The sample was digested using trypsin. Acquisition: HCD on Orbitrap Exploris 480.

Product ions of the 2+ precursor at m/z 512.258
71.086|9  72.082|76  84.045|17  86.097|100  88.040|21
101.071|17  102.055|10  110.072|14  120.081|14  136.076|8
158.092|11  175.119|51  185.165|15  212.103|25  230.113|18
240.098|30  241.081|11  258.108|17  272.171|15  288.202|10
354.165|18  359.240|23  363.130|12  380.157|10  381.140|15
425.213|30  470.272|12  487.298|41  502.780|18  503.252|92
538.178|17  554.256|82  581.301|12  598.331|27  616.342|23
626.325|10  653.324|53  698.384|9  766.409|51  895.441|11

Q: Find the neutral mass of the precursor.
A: Neutral mass: 1022.501 Da; formula: (m/z − 1.00728) × 2.

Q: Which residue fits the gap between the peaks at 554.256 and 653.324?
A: It works out to 99.068, which fits valine (V) (residue mass 99.068).

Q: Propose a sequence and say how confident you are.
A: {"QELVESYR": 0.99}

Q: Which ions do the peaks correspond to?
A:
86.097  immonium L/I
503.252  precursor-H2O++
554.256  y4
72.082  immonium V
653.324  y5
766.409  y6
175.119  y1
240.098  b2-H2O
425.213  y3
230.113  a2
354.165  b3-NH3
84.045  immonium E-H2O
258.108  b2
101.071  a1
158.092  y1-NH3
241.081  b2-NH3
102.055  immonium E
136.076  immonium Y

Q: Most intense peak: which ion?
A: At m/z 86.097: immonium L/I, corresponding to the immonium ion of leucine or isoleucine.

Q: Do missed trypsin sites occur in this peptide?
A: No missed cleavages.